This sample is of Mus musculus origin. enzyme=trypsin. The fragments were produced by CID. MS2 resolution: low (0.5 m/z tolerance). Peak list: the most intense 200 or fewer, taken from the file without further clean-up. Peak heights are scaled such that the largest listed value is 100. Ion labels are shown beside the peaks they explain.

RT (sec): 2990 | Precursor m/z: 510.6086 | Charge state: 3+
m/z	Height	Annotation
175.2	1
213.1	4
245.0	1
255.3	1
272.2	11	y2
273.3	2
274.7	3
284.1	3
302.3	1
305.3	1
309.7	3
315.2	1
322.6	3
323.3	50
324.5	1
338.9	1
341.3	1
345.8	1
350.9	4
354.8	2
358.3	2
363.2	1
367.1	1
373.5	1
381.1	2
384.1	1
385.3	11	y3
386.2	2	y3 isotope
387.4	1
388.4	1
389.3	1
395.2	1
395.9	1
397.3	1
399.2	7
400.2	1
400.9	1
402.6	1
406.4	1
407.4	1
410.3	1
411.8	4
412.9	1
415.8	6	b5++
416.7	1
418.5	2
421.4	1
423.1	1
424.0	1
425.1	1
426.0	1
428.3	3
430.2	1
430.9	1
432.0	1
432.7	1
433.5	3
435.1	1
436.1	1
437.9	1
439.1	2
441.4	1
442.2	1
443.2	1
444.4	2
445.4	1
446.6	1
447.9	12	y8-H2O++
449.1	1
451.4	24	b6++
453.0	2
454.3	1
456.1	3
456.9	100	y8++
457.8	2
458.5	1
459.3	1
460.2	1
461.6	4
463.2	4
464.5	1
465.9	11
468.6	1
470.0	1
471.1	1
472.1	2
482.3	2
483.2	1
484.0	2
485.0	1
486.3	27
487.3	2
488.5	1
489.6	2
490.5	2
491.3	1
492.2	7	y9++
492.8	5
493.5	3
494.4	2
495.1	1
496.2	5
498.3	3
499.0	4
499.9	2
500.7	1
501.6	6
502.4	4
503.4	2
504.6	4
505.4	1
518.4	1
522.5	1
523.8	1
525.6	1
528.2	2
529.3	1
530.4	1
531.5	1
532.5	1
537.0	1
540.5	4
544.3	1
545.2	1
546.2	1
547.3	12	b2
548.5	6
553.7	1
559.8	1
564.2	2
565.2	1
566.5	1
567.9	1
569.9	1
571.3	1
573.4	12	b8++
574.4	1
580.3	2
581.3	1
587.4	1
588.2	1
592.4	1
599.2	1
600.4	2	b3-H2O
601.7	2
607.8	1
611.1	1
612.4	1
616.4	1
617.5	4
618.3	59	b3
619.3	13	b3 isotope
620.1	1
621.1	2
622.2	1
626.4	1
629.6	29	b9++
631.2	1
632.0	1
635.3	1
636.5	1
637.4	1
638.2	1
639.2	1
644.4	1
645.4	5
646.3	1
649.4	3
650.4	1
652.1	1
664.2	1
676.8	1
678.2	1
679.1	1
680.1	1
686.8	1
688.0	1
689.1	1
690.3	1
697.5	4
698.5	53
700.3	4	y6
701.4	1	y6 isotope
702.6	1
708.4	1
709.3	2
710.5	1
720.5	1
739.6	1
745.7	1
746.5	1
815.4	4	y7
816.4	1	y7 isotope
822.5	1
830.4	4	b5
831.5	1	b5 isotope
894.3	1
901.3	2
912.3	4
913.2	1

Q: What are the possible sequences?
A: [TMTpro]-LEAPDADELPR (high)

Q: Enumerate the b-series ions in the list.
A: b2, b3, b5, b6, b8 and b9.

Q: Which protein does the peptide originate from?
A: Aconitate hydratase, mitochondrial (Aco2, Q99KI0), residues 524 to 534.

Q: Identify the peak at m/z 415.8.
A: The ion b5++ gives the peak at m/z 415.8; it corresponds to the first 5 residues (LEAPD), charge 2+.

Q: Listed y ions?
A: y2, y3, y6, y7, y8 and y9.